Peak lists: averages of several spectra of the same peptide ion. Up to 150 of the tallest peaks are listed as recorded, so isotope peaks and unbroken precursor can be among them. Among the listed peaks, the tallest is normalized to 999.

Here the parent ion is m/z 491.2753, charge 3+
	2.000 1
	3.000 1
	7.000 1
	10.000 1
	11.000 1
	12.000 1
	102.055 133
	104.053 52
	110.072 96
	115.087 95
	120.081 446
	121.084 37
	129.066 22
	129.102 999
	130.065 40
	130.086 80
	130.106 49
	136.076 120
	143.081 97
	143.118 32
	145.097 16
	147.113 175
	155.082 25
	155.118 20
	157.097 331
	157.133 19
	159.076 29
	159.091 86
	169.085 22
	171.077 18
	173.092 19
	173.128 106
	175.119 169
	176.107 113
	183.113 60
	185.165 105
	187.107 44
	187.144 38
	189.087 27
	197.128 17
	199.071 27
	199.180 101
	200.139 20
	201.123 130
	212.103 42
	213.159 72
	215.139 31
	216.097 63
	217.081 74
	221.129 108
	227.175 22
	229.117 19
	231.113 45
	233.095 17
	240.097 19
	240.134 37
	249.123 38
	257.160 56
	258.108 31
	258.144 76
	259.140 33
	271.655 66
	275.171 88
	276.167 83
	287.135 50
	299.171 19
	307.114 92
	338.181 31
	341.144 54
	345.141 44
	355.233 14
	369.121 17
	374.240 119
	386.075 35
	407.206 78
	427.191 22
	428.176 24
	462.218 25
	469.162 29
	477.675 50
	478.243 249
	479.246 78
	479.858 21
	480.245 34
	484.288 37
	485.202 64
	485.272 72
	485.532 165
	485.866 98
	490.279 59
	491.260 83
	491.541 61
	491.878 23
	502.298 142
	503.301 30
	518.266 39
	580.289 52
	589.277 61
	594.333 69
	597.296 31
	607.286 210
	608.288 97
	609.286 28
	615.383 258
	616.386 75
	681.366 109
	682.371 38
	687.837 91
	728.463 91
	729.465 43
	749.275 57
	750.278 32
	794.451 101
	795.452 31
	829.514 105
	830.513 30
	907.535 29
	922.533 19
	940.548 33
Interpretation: GVAASEQTLIQVQK
Chance of being right: 0.99
Formula: C63H110N18O22
Explained intensity: 36%
Bonds covered: 9 of 13
Protein: Protein translocase subunit SecD (secD, P0AG90)
Ions assigned:
102.055	imm. E
129.102	a2
130.086	y1-17
130.106	a2 isotope
147.113	y1
157.097	b2
200.139	a3
257.160	y2-18
258.144	y2-17
275.171	y2
299.171	b4
345.141	internal SEQ
355.233	internal LIQ
374.240	y3
484.288	y4-18
485.272	p-18(3+)
502.298	y4
503.301	y4 isotope
615.383	y5
616.386	y5 isotope
728.463	y6
729.465	y6 isotope
829.514	y7
830.513	y7 isotope
940.548	y8-17

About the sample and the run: Source species: Escherichia coli. Fragmentation by HCD.